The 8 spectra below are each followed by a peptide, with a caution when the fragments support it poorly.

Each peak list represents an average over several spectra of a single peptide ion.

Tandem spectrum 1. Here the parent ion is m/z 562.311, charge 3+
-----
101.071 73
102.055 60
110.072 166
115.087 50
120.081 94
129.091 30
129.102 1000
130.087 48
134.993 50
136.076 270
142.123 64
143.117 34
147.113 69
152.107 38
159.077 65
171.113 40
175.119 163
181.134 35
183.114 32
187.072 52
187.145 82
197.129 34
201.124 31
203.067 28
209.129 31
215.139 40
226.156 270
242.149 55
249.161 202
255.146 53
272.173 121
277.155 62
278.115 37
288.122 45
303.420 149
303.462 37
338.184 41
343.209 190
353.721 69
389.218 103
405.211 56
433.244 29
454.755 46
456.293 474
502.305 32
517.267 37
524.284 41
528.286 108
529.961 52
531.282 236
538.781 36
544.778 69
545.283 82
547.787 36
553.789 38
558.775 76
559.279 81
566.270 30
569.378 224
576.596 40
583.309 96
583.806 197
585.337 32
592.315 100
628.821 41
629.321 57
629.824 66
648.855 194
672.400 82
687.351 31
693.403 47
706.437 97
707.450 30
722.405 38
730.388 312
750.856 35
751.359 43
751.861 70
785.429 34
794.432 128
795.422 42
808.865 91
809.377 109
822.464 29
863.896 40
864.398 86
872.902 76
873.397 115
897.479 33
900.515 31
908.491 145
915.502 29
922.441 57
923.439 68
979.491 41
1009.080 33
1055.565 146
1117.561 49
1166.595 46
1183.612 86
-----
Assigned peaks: y_1+ +R = 175.119, y_2+ +P = 272.173, y_3+ +A = 343.209, y_4+ +I = 456.293, y_5+ +I = 569.378, y_6+ +H = 706.437, y_6++ = 353.721, y_8+ +SD = 908.491, y_8++ = 454.755, y_9+ +F = 1055.565, y_9++ = 528.286, y_10+ +Q = 1183.612, y_10++ = 592.315, y_11++ +I = 648.855, y_12++ +Y = 730.388, y_13++ +K = 794.432, y_13+++ = 529.961, b_2+ +PK = 226.156, b_3+ +Y = 389.218, b_4+ +I = 502.305, b_8+ = 979.491, b_9++ +H = 558.775, y_2-NH3+ = 255.146, y_10-NH3+ = 1166.595, y_10-H2O++ = 583.309, y_10-NH3++ = 583.806, y_13-H2O++ = 785.429, b_2-NH3+ = 209.129, internal SD = 203.067, internal IQ = 242.149, internal YI-CO = 249.161, internal YI = 277.155, internal YIQ = 405.211, imm Q = 101.071, imm H = 110.072, imm F = 120.081, imm Y = 136.076, b_9++ iso1 = 559.279, y_6+ iso1 = 707.450
Shortlist: {"PKYIQFSDHIIAPR": 0.99}
Molecular formula: C79H121N21O20

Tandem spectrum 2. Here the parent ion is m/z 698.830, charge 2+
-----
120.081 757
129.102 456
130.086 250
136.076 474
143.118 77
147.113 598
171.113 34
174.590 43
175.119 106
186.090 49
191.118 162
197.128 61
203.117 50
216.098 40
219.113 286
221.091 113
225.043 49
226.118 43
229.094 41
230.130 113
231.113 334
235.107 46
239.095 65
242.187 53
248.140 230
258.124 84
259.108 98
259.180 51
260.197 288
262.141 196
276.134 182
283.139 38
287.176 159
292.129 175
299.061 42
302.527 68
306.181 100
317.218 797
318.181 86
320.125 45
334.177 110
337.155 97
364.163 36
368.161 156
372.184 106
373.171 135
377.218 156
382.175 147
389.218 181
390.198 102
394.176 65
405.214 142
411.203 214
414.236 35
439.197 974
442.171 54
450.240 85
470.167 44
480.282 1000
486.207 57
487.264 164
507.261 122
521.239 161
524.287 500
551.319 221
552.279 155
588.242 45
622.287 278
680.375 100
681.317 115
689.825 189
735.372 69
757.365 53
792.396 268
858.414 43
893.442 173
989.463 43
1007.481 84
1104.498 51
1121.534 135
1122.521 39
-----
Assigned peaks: y_1+ +K = 147.113, y_2+ +D = 262.141, y_3+ +Q = 390.198, y_4+ +M = 521.239, y_5+ +T = 622.287, y_6+ +L = 735.372, y_7+ +G = 792.396, y_8+ +T = 893.442, y_10+ +NN = 1121.534, b_2+ +QF = 276.134, b_9+ = 1007.481, y_1-H2O+ = 129.102, y_1-NH3+ = 130.086, y_3-H2O+ = 372.184, y_3-NH3+ = 373.171, y_10-NH3+ = 1104.498, b_2-H2O+ = 258.124, b_2-NH3+ = 259.108, b_4-H2O+ = 486.207, b_5-NH3+ = 588.242, b_7-H2O+ = 757.365, b_8-H2O+ = 858.414, b_9-H2O+ = 989.463, a_2+ = 248.140, precursor-H2O++ = 689.825, imm F = 120.081, y_10+ iso1 = 1122.521
Shortlist: {"QFNNTGLTMQDK": 0.99}
Molecular formula: C58H93N17O21S

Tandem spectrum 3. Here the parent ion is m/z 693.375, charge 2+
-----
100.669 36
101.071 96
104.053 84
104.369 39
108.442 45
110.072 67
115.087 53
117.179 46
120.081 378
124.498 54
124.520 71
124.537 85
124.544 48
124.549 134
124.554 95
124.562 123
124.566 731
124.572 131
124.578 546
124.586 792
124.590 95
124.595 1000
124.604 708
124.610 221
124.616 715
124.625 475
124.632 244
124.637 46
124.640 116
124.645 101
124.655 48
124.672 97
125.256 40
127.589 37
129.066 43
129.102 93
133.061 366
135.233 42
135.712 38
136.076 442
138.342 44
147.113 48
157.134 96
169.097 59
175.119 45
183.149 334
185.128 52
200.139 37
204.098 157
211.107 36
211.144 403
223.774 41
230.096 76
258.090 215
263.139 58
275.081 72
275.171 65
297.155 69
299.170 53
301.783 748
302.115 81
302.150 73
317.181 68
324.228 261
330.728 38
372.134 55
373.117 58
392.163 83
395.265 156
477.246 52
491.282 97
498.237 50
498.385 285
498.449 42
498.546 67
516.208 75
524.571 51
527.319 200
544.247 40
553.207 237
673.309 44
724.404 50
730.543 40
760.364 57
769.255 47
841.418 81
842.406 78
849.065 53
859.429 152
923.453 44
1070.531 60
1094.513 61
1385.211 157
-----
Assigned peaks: y_1+ +N = 133.061, y_2+ +A = 204.098, y_3+ +L = 317.181, y_5+ +PI = 527.319, b_7+ = 760.364, b_8+ +V = 859.429, y_3-H2O+ = 299.170, b_5-NH3+ = 516.208, b_8-H2O+ = 841.418, b_8-NH3+ = 842.406, a_1+ = 101.071, imm F = 120.081
Shortlist: {"QFADAVQVPILAN": 0.85, "FQADAVQVPILAN": 0.05}
Two adjacent residues could be the other way round.
Molecular formula: C63H100N16O19

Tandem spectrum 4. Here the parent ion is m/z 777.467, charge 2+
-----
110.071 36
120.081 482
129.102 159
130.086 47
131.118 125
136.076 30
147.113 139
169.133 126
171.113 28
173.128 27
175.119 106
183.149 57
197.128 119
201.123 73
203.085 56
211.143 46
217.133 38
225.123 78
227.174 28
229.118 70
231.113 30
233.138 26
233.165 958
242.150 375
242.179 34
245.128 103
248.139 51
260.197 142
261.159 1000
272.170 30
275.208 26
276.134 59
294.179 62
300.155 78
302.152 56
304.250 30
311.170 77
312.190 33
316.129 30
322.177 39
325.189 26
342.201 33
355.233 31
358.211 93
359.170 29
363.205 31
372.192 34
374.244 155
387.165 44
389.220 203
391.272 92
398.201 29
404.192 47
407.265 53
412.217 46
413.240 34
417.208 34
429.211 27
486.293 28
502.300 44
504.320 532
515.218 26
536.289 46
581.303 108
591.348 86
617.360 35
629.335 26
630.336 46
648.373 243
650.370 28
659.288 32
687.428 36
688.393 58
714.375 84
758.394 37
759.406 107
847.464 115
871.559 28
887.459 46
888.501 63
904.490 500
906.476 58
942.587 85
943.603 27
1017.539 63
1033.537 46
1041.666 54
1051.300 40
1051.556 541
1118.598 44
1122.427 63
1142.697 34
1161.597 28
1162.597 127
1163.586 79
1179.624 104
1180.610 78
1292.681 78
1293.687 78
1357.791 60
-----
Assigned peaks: y_1+ +K = 147.113, y_2+ +K = 275.208, y_6+ = 687.428, y_8+ +IA = 871.559, y_9+ +A = 942.587, y_10+ +V = 1041.666, y_11+ +T = 1142.697, y_13+ +NT = 1357.791, b_2+ +PV = 197.128, b_3+ +N = 311.170, b_4+ +T = 412.217, y_1-H2O+ = 129.102, y_1-NH3+ = 130.086, a_2+ = 169.133, y_9+ iso1 = 943.603
Shortlist: {"PVNTTVAIAAEVLKK": 0.90}
Molecular formula: C70H124N18O21

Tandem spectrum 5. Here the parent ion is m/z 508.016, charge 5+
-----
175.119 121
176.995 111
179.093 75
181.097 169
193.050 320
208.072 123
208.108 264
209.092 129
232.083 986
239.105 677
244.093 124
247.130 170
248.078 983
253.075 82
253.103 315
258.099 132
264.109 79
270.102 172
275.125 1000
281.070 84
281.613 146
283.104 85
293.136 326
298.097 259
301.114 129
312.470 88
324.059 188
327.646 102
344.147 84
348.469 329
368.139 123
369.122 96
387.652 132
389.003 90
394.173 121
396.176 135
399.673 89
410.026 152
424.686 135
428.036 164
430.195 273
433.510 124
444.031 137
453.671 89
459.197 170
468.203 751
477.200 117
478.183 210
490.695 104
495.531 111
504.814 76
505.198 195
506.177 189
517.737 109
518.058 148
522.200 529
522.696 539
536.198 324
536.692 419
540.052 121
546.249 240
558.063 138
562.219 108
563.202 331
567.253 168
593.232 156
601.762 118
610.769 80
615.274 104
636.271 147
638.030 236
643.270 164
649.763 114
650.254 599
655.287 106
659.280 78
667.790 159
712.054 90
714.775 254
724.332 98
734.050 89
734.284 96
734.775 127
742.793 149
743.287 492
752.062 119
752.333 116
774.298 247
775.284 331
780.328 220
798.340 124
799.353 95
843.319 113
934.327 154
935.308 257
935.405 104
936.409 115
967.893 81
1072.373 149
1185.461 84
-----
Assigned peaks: y_2+ +HH = 293.136, y_3+ +H = 430.195, y_4+ +H = 567.253, y_5++ +S = 327.646, y_6++ +H = 396.176, y_7++ +G = 424.686, y_8+ +S = 935.405, y_8++ = 468.203, y_8+++ = 312.470, y_9++ +V = 517.737, y_10++ +G = 546.249, y_11++ +E = 610.769, y_12++ +N = 667.790, y_13++ +L = 724.332, y_2-H2O+ = 275.125, y_5-H2O+ = 636.271, y_8-H2O++ = 459.197, b_2-H2O+ = 208.108, b_2-NH3+ = 209.092, b_3-H2O+ = 368.139, b_3-NH3+ = 369.122, b_4-H2O+ = 505.198, b_4-NH3+ = 506.177, b_4-H2O++ = 253.103, b_5-H2O+ = 562.219, b_5-NH3+ = 563.202, b_5-H2O++ = 281.613, b_7-H2O+ = 774.298, b_7-NH3+ = 775.284, b_7-H2O++ = 387.652, b_8-H2O+ = 934.327, b_8-NH3+ = 935.308, b_9-NH3+ = 1072.373, b_9-H2O++ = 536.198, b_9-NH3++ = 536.692, b_10-NH3+ = 1185.461, b_10-NH3++ = 593.232, b_11-H2O++ = 649.763, b_11-NH3++ = 650.254, b_12-NH3++ = 714.775, b_13-H2O++ = 742.793, b_13-NH3++ = 743.287, internal NE = 244.093, internal C(cam)H-CO = 270.102, internal NEG-H2O = 283.104, internal C(cam)H = 298.097, internal NEG = 301.114, y_8+ iso1 = 936.409
Shortlist: {"QPC(cam)HGPDC(cam)HLNEGVSGHSHHHH": 0.99}
Molecular formula: C103H146N40O33S2

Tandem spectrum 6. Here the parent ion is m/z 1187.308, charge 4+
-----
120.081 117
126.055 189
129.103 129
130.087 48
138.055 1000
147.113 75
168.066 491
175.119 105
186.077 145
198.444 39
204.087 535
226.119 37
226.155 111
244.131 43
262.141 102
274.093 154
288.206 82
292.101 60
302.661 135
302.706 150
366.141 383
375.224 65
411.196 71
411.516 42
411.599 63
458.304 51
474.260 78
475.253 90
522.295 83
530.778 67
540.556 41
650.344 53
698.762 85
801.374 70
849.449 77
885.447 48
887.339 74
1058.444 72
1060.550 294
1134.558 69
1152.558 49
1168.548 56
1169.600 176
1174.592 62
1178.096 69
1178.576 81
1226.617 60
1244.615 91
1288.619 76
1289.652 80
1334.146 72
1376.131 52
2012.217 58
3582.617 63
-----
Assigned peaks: y_1+ +K = 147.113, y_2+ +D = 262.141, y_3+ +I = 375.224, y_4+ +F = 522.295, y_5+ +Q = 650.344, y_7+ +AQ = 849.449, y_9+ +PN = 1060.550, y_9++ = 530.778, y_10+ +N = 1174.592, y_11+ +N = 1288.619, b_2+ +PK = 226.155, b_12+ = 1244.615, y_1-H2O+ = 129.103, y_1-NH3+ = 130.087, y_2-H2O+ = 244.131, internal PNAQ = 411.196, imm F = 120.081
Shortlist: {"PKPTETETTTGTPSGGFLLEPQHN(deam)VMQMGGDFANNPNAQQFIDK": 0.45, "PKPTETETTTGTPSGGFLLEPQHNVMQMGGDFAN(deam)NPNAQQFIDK": 0.40}
Too few site-determining ions to place the modification firmly.

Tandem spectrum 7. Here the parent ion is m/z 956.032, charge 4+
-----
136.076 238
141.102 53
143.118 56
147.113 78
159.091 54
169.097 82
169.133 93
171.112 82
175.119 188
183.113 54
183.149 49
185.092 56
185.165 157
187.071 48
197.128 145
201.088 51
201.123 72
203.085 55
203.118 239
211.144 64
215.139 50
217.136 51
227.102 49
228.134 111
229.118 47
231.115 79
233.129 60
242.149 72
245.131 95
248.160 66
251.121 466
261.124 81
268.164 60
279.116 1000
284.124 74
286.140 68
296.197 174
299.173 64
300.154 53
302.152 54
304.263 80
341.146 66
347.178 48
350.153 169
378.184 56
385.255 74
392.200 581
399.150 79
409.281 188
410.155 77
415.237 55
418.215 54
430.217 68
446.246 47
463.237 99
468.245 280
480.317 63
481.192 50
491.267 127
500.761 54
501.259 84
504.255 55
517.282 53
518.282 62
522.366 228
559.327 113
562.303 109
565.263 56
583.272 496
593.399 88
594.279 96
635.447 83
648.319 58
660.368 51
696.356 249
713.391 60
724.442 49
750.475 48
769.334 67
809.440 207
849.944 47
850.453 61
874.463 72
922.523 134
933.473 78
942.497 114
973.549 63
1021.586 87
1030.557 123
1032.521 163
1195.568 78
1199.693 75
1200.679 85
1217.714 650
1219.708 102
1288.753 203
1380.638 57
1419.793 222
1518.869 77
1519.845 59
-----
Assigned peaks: y_1+ +K = 147.113, y_2+ +T = 248.160, y_4+ +GY = 468.245, y_5+ +N(deam) = 583.272, y_6+ +I = 696.356, y_7+ +L = 809.440, y_8+ +L = 922.523, y_9+ +V = 1021.586, y_11+ +PV = 1217.714, y_12+ +A = 1288.753, y_13+ +M = 1419.793, y_14+ +V = 1518.869, y_5-H2O+ = 565.263, y_11-H2O+ = 1199.693, y_11-NH3+ = 1200.679, internal APV = 268.164, internal IN(deam)G = 286.140, internal PVV = 296.197, internal QGI = 299.173, internal VMA = 302.152, internal FML = 392.200, internal PVVL = 409.281, internal LVMA = 415.237, internal FMLV = 491.267, internal PVVLL = 522.366, internal PVVLLI = 635.447, imm Y = 136.076
Shortlist: {"PNAFQQGISRVSMLLIRFMLVMAPVVLLIN(deam)GYTK": 0.90}
Molecular formula: C176H290N44O44S3

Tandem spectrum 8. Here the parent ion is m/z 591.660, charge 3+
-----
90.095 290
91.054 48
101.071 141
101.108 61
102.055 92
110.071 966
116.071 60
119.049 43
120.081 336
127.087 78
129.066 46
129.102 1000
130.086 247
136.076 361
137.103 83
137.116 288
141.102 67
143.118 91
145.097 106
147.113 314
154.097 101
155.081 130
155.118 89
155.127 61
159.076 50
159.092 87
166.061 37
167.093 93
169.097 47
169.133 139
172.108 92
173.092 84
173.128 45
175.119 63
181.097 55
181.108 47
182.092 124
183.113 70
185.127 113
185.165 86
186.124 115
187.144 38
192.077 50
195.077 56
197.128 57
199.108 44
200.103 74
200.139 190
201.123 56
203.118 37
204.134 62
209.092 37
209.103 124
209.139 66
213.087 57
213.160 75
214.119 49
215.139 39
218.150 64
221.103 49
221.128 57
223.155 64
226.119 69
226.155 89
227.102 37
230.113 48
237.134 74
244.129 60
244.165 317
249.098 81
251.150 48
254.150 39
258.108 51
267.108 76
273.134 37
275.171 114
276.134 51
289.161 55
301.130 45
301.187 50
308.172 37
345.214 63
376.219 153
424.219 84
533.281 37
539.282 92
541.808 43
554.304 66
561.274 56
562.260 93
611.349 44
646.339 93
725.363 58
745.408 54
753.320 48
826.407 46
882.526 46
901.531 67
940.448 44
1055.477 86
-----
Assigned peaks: y_1+ +K = 147.113, y_2+ +P = 244.165, y_3+ +T = 345.214, y_6+ +TAE = 646.339, y_7+ +V = 745.408, b_2+ +QA = 200.103, y_1-H2O+ = 129.102, y_1-NH3+ = 130.086, y_2-H2O+ = 226.155, b_2-H2O+ = 182.092, b_4-H2O+ = 424.219, b_5-H2O+ = 561.274, b_5-NH3+ = 562.260, a_1+ = 101.071, a_2+ = 172.108, internal AHV = 308.172, imm K = 101.108, imm E = 102.055, imm H = 110.071
Shortlist: {"QAIEHIKAHVTAETPK": 0.90}
Molecular formula: C78H129N23O24

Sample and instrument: This one is from Escherichia coli. Spectra were acquired by HCD fragmentation.